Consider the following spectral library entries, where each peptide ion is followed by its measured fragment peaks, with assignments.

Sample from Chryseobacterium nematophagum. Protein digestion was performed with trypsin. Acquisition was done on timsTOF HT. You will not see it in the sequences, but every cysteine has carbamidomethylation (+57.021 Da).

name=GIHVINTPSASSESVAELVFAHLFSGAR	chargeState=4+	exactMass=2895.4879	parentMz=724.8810
|Ion m/z|intensity [%]|assignment|
|:---|:---|:---|
|308.1705|20|b3|
|373.1371|5||
|390.2064|9|y4|
|407.2357|14||
|407.2422|16|b4|
|498.2203|4||
|500.2704|5||
|503.2683|6|y9^2|
|520.2480|4|y5-17|
|520.3303|10|b5|
|521.3243|8||
|521.7825|4||
|537.2721|5||
|537.2772|12|y5|
|540.2295|5||
|553.3036|5||
|574.3008|5|b12-17^2|
|589.3469|7||
|593.8514|7||
|604.9628|7||
|609.3539|5|y11^2|
|615.3619|6||
|622.3421|4||
|634.3681|25|b6|
|650.3628|30|y6|
|672.8279|6||
|673.3160|5||
|673.8675|11|y12^2|
|674.3625|11||
|683.3461|5||
|691.3930|7||
|692.3496|5||
|700.3745|6|y13-18^2|
|707.4250|4|a7|
|709.3765|16|y13^2|
|711.3608|5||
|717.4039|25|b7-18|
|731.8701|4|b15-17^2|
|735.4158|67|b7|
|758.9314|4|y14^2|
|768.4036|5||
|787.4210|22|y7|
|788.4114|8||
|813.4808|11||
|825.4998|7||
|856.4670|7||
|858.4558|43|y8|
|881.4803|5||
|883.4538|5||
|883.4721|11||
|901.4874|23|b9-18|
|902.4731|4|b9-17|
|913.4390|4||
|919.5072|5|b9|
|940.5645|10||
|943.5421|5||
|972.5192|6||
|972.5259|14|b10-18|
|989.5310|11||
|990.5125|7||
|990.5345|12|b10|
|1005.5258|54|y9|
|1006.5650|4||
|1018.5499|6||
|1059.5590|4|b11-18|
|1069.6376|5||
|1077.5758|11|b11|
|1104.5879|16|y10|
|1104.6118|12||
|1118.5953|11||
|1128.5968|18||
|1146.5737|5|b12-18|
|1164.6044|4|b12|
|1217.6736|21|y11|
|1243.6414|5||
|1257.6161|6||
|1274.6177|5||
|1328.7097|6|y12-18|
|1346.7107|8|y12|
|1362.6644|9|b14-18|
|1417.7606|100|y13|
|1497.7894|5||
|1514.7812|8||
|1516.8234|30|y14|
|1543.8026|5||
|1603.8591|59|y15|
|1732.9098|22|y16|
|1799.9312|6||
|1819.9358|25|y17|
|1887.9342|5||
|1889.9438|5|y18-17|
|1889.9656|7||
|1906.9669|38|y18|
|2065.0422|19|y20|
|2078.1548|4||
|2144.0710|6|y21-18|
|2144.0879|10||
|2156.1191|4||
|2162.1021|23|y21|
|2858.4653|15||
END
Posterior probability: 99%

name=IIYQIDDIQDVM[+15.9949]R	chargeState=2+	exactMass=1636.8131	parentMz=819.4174
|Ion m/z|intensity [%]|assignment|
|:---|:---|:---|
|227.1758|1|b2|
|292.1272|4||
|322.1545|1|y2|
|390.2382|4|b3|
|405.2138|2|internal IYQ|
|405.2213|2||
|518.2975|9|b4|
|519.3101|1||
|520.2399|2|internal YQID|
|536.2517|5|y4|
|545.2880|1||
|583.7872|1||
|600.3125|3|y5-64|
|603.3861|2|a5|
|613.3454|1||
|615.8047|1||
|616.2995|1||
|631.3815|8|b5|
|635.2686|2||
|638.2979|2||
|664.3093|9|y5|
|674.8352|2||
|680.3586|1||
|697.3234|3|y11-18^2|
|712.3771|1||
|724.3391|1||
|729.3361|1||
|732.3654|1||
|746.4042|2|b6|
|748.3500|2||
|753.8691|2|y12-18^2|
|753.8934|2||
|754.8622|2||
|765.3873|2||
|777.3925|5|y6|
|787.4263|1||
|804.4387|2||
|809.8657|2||
|810.8560|1||
|811.4075|1||
|828.4272|2|y7-64|
|861.4214|1||
|861.4352|3|b7|
|870.4756|1||
|878.4653|1||
|892.4224|4|y7|
|943.4431|4|y8-64|
|998.5751|1||
|1007.4484|11|y8|
|1009.4374|1||
|1056.5413|2||
|1120.5371|12|y9|
|1122.5284|4||
|1166.5927|1||
|1230.5679|2||
|1230.5991|2||
|1232.6927|1||
|1248.5891|10|y10|
|1248.5992|2||
|1347.6637|2|y11-64|
|1376.6042|2||
|1392.6715|1||
|1394.6073|3||
|1394.6382|3|y11-17|
|1395.7255|1||
|1411.6549|32|y11|
|1423.6550|2||
|1479.7047|2||
|1493.7655|1||
|1497.7003|1||
|1507.7535|3||
|1507.7772|3||
|1517.7828|1||
|1518.7507|1||
|1521.8094|1||
|1524.7395|3|y12|
|1534.7971|2||
|1536.7869|1||
|1541.7776|2||
|1554.7994|1||
|1555.7411|1||
|1563.8334|1||
|1589.8551|1||
|1590.8328|3||
|1592.8116|1||
|1600.8409|2||
|1602.8082|1||
|1607.8699|2||
|1617.8405|14||
|1617.8735|5||
|1620.8136|4||
|1621.7052|2||
|1623.7323|1||
|1635.8602|100||
|1635.9192|3||
|1636.7985|19||
|1637.7468|21||
|1638.8235|18||
|1639.6458|2||
|1639.7789|9||
END
Posterior probability: 99%